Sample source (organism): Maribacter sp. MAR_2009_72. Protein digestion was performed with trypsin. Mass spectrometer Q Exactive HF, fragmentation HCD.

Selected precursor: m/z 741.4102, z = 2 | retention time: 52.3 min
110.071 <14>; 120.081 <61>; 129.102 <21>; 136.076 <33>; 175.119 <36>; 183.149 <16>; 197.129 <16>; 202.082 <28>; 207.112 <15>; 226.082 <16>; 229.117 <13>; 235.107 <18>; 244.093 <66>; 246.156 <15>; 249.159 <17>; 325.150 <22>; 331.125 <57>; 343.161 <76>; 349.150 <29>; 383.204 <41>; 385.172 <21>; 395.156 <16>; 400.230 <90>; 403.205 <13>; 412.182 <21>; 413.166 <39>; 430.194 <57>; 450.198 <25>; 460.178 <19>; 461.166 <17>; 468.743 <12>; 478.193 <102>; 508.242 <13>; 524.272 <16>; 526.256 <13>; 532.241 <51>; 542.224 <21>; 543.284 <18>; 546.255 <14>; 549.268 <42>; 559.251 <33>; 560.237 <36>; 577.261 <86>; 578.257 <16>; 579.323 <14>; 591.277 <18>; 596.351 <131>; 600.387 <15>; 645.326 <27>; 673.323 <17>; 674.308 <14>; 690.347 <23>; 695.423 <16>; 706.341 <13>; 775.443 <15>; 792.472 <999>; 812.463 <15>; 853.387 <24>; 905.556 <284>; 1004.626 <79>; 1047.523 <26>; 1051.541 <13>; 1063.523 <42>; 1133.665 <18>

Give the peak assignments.
120.081 (imm. F), 175.119 (y1), 197.129 (int PV), 202.082 (int SN), 207.112 (a2), 226.082 (int NE-H2O), 229.117 (int EV), 235.107 (b2), 244.093 (int NE), 325.150 (int NEV-H2O), 331.125 (int SNE), 343.161 (int NEV), 349.150 (b3), 383.204 (y3-NH3), 400.230 (y3), 430.194 (int SNEV), 450.198 (a4), 460.178 (b4-H2O), 461.166 (b4-NH3), 478.193 (b4), 549.268 (a5), 559.251 (b5-H2O), 560.237 (b5-NH3), 577.261 (b5), 579.323 (y5-NH3), 596.351 (y5), 673.323 (b6-NH3), 690.347 (b6), 695.423 (y6), 775.443 (y7-NH3), 792.472 (y7), 905.556 (y8), 1004.626 (y9), 1133.665 (y10)

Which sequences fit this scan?
FSNEVIPVPVPQR, probability 99%

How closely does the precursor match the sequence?
Error in ppm: +1.4 (calculated m/z 741.4092).

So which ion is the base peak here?
m/z 792.472 represents y7, namely the last 7 residues (PVPVPQR), charge 1+.

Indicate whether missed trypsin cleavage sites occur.
None.